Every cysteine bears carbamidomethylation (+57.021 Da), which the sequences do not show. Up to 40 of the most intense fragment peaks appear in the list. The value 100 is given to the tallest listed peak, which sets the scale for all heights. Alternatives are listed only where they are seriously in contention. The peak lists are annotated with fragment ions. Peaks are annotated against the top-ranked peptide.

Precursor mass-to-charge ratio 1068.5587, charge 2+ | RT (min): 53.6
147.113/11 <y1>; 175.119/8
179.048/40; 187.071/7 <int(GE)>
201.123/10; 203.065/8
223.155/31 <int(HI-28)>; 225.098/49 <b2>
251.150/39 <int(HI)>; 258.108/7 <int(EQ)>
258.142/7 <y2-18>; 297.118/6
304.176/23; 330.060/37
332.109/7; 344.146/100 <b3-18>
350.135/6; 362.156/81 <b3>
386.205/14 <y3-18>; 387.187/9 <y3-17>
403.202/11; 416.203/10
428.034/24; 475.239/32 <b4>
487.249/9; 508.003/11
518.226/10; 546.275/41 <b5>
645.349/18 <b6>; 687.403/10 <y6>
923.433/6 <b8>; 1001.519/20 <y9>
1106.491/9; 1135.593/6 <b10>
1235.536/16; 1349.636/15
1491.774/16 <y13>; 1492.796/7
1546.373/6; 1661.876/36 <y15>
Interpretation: SHHIAVYDIVGEQGLLQEK, probability 0.99
Chemical formula: C95H150N26O30 | Precursor error: +0.8 ppm | Cleavages seen: 9 of 18 | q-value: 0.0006 | Residues whose order the peaks leave open: S1-H2, Y7-D8, I9-V10, G11-Q13, G14-E18

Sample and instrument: Proteolysis: trypsin.